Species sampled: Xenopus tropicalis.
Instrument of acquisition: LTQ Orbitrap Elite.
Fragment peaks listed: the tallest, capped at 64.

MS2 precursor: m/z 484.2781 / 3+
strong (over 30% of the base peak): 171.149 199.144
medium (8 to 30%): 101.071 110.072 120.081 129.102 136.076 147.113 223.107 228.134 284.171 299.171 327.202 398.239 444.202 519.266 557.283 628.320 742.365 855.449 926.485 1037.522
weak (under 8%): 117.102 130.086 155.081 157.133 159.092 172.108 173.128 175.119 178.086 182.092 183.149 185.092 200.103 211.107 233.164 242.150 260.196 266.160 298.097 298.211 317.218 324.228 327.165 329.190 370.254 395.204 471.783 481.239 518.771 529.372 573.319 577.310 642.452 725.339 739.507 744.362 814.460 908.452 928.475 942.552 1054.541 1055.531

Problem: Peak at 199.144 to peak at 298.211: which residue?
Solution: The observed gap, 99.067, agrees with the residue mass of valine (V), 99.068.

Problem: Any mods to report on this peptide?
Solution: Yes. To report: carbamidomethylation on C11.

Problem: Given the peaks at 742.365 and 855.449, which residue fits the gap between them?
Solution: Observed 113.084, residue mass 113.084, matched to leucine or isoleucine (L/I).

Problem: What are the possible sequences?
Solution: VVVVQAINALC(+57.02)HK - very high

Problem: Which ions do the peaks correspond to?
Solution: 101.071 is imm. Q; 110.072 is imm. H; 129.102 is y1-H2O; 130.086 is y1-NH3; 147.113 is y1; 171.149 is a2; 172.108 is internal QA-CO; 199.144 is b2; 200.103 is internal QA; 228.134 is internal VQ; 266.160 is y2-H2O; 284.171 is y2; 298.097 is internal C(+57.02)H; 298.211 is b3; 299.171 is internal VQA; 327.202 is internal VVQ; 398.239 is internal VVQA; 444.202 is y3; 519.266 is y9-NH3++; 557.283 is y4; 577.310 is y10++; 628.320 is y5; 725.339 is y6-NH3; 742.365 is y6; 855.449 is y7; 926.485 is y8; 1037.522 is y9-NH3; 1054.541 is y9; 1055.531 is y9 isotope